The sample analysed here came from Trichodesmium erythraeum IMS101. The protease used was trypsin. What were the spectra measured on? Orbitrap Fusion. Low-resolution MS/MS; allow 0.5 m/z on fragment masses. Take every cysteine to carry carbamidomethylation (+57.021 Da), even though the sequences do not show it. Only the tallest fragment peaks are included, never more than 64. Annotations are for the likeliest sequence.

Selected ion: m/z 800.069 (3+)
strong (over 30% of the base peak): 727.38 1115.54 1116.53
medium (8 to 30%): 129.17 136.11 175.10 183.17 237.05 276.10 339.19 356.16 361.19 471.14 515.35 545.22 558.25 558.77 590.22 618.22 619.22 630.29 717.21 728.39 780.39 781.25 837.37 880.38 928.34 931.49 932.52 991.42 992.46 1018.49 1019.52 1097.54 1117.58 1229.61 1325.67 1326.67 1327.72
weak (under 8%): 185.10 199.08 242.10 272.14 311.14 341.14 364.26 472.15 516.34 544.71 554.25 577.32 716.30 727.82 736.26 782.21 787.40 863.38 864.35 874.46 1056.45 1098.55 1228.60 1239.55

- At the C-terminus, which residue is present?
  Arginine, symbol R.

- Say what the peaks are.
  175.10 [y1], 515.35 [y4], 630.29 [y5], 727.38 [y6], 364.26 [y6++], 874.46 [y7], 931.49 [y8], 1018.49 [y9], 1115.54 [y10], 558.25 [y10++], 1228.60 [y11], 1325.67 [y12], 1097.54 [y10-H2O], 356.16 [b3-NH3], 471.14 [b4-NH3], 618.22 [b5-NH3], 781.25 [b6-NH3], 928.34 [b7-NH3], 136.11 [immonium Y], 472.15 [b4-NH3 isotope], 516.34 [y4 isotope], 619.22 [b5-NH3 isotope], 782.21 [b6-NH3 isotope], 1019.52 [y9 isotope], 1116.53 [y10 isotope]

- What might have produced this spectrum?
  QPM(+15.99)DFYFKPIPSGFPDNILR - 99%

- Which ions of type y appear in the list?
  y1, y4, y5, y6, y7, y8, y9, y10, y11 and y12.

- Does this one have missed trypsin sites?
  Missed cleavages: none.